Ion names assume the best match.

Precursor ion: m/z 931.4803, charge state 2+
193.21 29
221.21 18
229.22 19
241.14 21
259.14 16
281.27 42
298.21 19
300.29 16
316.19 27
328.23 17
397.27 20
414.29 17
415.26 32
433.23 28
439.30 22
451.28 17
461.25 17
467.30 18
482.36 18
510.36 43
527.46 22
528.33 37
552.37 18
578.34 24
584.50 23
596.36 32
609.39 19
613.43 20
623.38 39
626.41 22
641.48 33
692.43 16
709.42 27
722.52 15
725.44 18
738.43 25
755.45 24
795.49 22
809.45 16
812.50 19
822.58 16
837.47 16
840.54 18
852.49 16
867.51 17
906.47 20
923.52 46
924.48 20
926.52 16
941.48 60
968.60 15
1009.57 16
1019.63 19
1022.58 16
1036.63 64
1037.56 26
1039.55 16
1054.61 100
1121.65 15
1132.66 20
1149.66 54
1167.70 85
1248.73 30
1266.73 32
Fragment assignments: 281.27 is y2, 467.30 is y4, 596.36 is y5, 328.23 is b5, 415.26 is b6, 528.33 is b7, 641.48 is b8, 755.45 is b9, 812.50 is b10, 941.48 is b11, 1054.61 is b12, 1167.70 is b13, 1266.73 is b14, 578.34 is y5-18, 397.27 is b6-18, 510.36 is b7-18, 623.38 is b8-18, 738.43 is b9-17, 795.49 is b10-17, 1036.63 is b12-18, 1149.66 is b13-18, 1248.73 is b14-18, 229.22 is a4, 300.29 is a5, 613.43 is a8
Match: GAAGASLLNGELLVEEGYV (99%)
PTMs: none; Elemental formula: C82H132N20O29; Monoisotopic mass: 1860.9469 Da; Precursor mass error: -0.5 ppm; Intensity explained: 54%; Bond coverage: 12 of 18; Measured neutral mass: 1860.946 Da

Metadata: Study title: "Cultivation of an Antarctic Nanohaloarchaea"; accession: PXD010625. Sample details: run type: fraction series; organism: Candidatus Nanohaloarchaeum antarcticus with Halorubrum lacusprofundi (enrichment co-culture); material: cells (whole cell protein extract); extract: SDS-PAGE gel slice, in-gel trypsin digest; fraction: gel slice below 52 kDa. Cleavage enzyme: trypsin. Analysis was carried out on Orbitrap Fusion Lumos. Fragments were measured at unit resolution, so match them within 0.5 m/z.